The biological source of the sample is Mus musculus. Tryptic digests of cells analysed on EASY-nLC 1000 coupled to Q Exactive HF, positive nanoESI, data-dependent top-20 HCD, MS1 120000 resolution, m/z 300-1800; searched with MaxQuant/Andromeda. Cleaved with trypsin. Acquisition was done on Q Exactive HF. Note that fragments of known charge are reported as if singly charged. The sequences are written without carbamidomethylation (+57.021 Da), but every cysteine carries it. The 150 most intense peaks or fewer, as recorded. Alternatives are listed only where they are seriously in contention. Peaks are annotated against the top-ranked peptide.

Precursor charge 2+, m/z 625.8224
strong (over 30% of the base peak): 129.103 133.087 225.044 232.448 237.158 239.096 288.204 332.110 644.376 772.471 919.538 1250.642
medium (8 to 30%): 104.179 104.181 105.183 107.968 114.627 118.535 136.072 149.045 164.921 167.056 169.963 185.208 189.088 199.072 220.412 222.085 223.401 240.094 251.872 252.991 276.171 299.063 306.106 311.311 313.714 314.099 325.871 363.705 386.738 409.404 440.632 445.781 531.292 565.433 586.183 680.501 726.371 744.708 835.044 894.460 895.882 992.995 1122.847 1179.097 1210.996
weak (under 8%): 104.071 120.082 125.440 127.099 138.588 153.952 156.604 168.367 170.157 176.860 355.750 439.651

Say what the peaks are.
288.204 y2
531.292 y4
644.376 y5
772.471 y6
386.738 y6^2
919.538 y7
332.110 b3
199.072 b2-H2O
314.099 b3-H2O
189.088 a2
1250.642 prec
120.082 immonium F

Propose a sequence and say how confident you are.
DTDFKLNELR
Estimated confidence: secure
Other contenders: none

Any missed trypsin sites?
1: after K5.

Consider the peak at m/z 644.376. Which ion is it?
Peak at m/z 644.376, assigned y5: the last 5 residues (LNELR), charge 1+.

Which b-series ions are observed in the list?
b3.